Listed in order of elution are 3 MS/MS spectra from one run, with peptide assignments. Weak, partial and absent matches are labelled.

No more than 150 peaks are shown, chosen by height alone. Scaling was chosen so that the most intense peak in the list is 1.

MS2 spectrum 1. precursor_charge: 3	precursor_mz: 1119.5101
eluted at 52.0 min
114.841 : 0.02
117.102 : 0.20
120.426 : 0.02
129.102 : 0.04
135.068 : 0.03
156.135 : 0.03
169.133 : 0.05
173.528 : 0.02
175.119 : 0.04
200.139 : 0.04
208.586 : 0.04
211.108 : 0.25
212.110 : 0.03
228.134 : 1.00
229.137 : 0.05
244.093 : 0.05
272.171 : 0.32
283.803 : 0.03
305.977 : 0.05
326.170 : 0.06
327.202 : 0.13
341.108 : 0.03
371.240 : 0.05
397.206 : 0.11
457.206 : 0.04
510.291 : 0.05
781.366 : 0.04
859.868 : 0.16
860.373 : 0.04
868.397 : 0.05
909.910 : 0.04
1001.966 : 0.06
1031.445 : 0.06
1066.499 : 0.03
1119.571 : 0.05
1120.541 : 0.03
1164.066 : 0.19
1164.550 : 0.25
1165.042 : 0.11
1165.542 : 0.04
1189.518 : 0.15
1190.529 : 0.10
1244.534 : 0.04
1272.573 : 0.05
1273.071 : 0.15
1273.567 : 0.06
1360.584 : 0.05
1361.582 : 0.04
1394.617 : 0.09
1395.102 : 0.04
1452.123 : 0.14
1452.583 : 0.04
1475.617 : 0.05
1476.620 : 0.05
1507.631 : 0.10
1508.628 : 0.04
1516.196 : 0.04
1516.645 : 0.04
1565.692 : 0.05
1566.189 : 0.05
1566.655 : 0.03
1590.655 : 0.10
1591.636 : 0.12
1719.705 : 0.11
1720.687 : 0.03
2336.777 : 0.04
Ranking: {"VQVQDNEGC[+57.0215]PVEALVKDN[+0.9840]GNGTYSC[+57.0215]SYVPR": "fairly high", "VQVQDNEGC[+57.0215]PVEALVKDNGN[+0.9840]GTYSC[+57.0215]SYVPR": "very low"}
The peaks do not settle the modification site.
Mass error: -0.0 ppm
Protein match: Filamin-A (FLNA, P21333)
Fragment annotation for the leading candidate: {"228.134": "b2", "272.171": "y2", "211.108": "b2-NH3", "1164.066": "y21^2", "859.868": "y15^2", "1189.518": "y10", "327.202": "b3", "397.206": "internal-PVEA", "1190.529": "y10+i", "1590.655": "y14", "326.170": "internal-PVE", "1031.445": "y8", "1475.617": "y13", "1476.620": "y13+i", "1360.584": "y12", "244.093": "internal-QD", "510.291": "internal-PVEAL", "229.137": "b2+i", "1272.573": "y23^2", "371.240": "y3", "868.397": "y7", "200.139": "a2", "175.119": "y1", "1361.582": "y12+i", "781.366": "y6", "860.373": "y15^2+i", "457.206": "internal-VQDN", "212.110": "b2-NH3+i"}

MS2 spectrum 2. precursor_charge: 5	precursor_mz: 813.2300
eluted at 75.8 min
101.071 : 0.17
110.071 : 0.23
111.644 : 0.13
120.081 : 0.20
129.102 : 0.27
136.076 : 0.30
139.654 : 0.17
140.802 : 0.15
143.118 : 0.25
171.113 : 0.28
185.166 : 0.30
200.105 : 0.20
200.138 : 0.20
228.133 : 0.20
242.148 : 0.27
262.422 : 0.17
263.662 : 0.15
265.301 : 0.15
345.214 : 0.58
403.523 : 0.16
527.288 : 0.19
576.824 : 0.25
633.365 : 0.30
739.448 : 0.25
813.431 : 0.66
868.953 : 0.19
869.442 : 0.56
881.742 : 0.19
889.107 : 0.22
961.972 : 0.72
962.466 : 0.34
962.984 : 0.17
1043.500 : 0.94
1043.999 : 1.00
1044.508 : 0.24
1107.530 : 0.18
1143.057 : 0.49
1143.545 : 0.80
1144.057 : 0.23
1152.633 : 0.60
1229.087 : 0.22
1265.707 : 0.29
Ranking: {"VIQRLEIGQDLIQVAVAQYADTVRPEFYFNTHPTK selected as M+2": "medium", "VIQRLEIGQDLIQ[+0.9840]VAVAQYADTVRPEFYFNTHPTK selected as M+1": "very low"}
A deamidated peptide is hard to tell from a heavier isotope of the unmodified one.
Protein match: Collagen alpha-3(VI) chain (COL6A3, P12111)
Fragment annotation for the leading candidate: {"1043.999": "y17^2+i", "1043.500": "y17^2", "961.972": "y16^2", "1152.633": "b10", "345.214": "y3", "1143.057": "y19^2", "962.466": "y16^2+i", "633.365": "b11^2", "136.076": "Imm-Y", "185.166": "a2", "1265.707": "b11", "171.113": "internal-IG", "242.148": "internal-IQ", "129.102": "y1-H2O", "143.118": "internal-IG-CO", "739.448": "b6", "576.824": "b10^2", "1044.508": "y17^2+2i", "110.071": "Imm-H", "120.081": "Imm-F", "200.105": "internal-AQ", "228.133": "internal-QV", "200.138": "internal-QV-CO", "868.953": "y14^2", "1107.530": "y18^2", "101.071": "Imm-Q"}

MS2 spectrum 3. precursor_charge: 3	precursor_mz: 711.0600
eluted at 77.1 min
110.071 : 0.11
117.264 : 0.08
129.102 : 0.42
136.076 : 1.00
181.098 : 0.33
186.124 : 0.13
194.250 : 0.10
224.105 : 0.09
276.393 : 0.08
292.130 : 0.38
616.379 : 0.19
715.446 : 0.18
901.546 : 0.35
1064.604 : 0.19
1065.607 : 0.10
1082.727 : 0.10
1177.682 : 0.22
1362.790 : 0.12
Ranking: {"YQYAELGKLYSVVSQLIR selected as M+1": "fairly high"}
Fragment annotation: {"136.076": "Imm-Y", "292.130": "b2", "901.546": "y8", "1177.682": "y10", "1064.604": "y9", "616.379": "y5", "715.446": "y6", "186.124": "internal-GK", "1362.790": "y12", "1065.607": "y9+i"}

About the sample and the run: Organism: Homo sapiens. Digest: trypsin. MS used: Q Exactive HF.